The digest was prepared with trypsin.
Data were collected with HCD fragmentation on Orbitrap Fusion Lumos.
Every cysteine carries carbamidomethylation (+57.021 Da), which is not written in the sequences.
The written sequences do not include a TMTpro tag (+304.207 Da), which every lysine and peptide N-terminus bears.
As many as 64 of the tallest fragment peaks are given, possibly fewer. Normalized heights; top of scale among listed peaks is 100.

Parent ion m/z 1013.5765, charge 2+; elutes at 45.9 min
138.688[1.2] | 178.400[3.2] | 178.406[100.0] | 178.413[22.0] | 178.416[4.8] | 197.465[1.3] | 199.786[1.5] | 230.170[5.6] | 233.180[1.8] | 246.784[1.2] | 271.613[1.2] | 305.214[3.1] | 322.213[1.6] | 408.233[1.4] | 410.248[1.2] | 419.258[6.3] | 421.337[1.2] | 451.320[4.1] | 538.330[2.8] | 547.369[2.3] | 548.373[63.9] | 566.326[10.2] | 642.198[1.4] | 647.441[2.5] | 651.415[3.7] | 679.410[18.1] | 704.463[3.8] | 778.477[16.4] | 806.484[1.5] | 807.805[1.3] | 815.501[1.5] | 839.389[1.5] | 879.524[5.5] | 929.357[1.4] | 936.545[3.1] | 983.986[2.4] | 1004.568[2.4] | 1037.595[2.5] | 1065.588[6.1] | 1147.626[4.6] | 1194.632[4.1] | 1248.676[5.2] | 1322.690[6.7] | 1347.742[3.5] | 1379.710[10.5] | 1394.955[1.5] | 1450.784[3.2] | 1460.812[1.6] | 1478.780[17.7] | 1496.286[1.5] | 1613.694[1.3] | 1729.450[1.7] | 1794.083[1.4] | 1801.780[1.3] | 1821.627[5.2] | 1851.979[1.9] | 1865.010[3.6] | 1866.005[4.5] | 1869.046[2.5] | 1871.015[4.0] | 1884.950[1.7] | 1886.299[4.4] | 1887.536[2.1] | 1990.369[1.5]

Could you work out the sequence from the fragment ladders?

The precursor at m/z 1013.5765 with charge 2+ has a neutral mass of 2025.138 Da.

y ions: C-terminus first, starting mass water plus a proton (19.018):
y1 451.320: +432.302 = K(+304.21)
y2 548.373: +97.053 = P
y3 647.441: +99.068 = V
y4 704.463: +57.022 = G
y(n) 1147.626: +443.163 = an unresolved gap
y(n) 1248.676: +101.050 = T
y(n) 1347.742: +99.066 = V
Gap from the last y ion to MH+: 678.40 = an unresolved gap

Beginning at a proton (1.007), read the b ions from the N-terminus:
b1 419.258: +418.251 = N with the terminal +304.21
b2 566.326: +147.068 = F
b3 679.410: +113.084 = L/I
b4 778.477: +99.067 = V
b5 879.524: +101.047 = T
b6 936.545: +57.021 = G
b7 1065.588: +129.043 = E
b8 1194.632: +129.044 = E
b9 1322.690: +128.058 = Q
b10 1379.710: +57.020 = G
b11 1478.780: +99.070 = V
The whole peptide (MH+ - H2O) lies 529.36 above the last b ion, matching a gap (could be K(+304.21) + P, in either order)

The sequence assigned to this spectrum is NFIVTGEEQGVPK, and its computed mass is 2025.139 Da. Caveat: nothing in these steps tells L from I.

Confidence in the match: near certain
Fragment ions: 305.214 intact tag, 419.258 b1, 451.320 y1, 538.330 a2, 548.373 y2, 566.326 b2, 647.441 y3, 651.415 a3, 679.410 b3, 704.463 y4, 778.477 b4, 815.501 y5-NH3, 879.524 b5, 936.545 b6, 1004.568 prec-H2O++, 1037.595 a7, 1065.588 b7, 1147.626 y8, 1194.632 b8, 1248.676 y9, 1322.690 b9, 1347.742 y10, 1379.710 b10, 1450.784 a11, 1478.780 b11